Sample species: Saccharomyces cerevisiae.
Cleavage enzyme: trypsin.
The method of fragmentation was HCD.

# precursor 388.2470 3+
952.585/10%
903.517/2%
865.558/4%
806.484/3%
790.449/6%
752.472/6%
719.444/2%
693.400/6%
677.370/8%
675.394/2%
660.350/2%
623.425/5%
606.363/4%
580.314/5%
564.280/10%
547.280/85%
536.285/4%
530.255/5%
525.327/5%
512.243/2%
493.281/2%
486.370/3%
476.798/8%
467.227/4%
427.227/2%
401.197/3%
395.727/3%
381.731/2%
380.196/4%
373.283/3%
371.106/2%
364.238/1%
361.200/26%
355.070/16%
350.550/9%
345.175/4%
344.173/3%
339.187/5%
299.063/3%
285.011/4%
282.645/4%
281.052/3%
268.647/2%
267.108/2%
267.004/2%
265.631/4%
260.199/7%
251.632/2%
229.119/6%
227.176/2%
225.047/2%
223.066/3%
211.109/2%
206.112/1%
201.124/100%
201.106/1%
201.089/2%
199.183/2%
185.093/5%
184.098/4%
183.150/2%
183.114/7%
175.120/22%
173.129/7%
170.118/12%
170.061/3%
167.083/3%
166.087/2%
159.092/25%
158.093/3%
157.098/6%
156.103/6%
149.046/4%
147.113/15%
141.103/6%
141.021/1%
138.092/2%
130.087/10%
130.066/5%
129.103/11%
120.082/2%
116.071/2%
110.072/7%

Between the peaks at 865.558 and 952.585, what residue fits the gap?
The spacing comes out at 87.027. That corresponds to serine (S), residue mass 87.032.

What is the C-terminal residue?
K (lysine).

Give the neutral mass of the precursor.
1161.719 Da, from (m/z − 1.00728) × 3.

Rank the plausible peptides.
{"LPSLEHLLLK": 0.99}

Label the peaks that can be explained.
147.113 = y1; 129.103 = y1-H2O; 130.087 = y1-NH3; 952.585 = y8; 350.550 = y9+++; 476.798 = y8++; 677.370 = b6; 110.072 = imm(H); 260.199 = y2; 752.472 = y6; 790.449 = b7; 623.425 = y5; 339.187 = b6++; 525.327 = y9++; 865.558 = y7; 395.727 = b7++; 486.370 = y4; 373.283 = y3; 183.150 = a2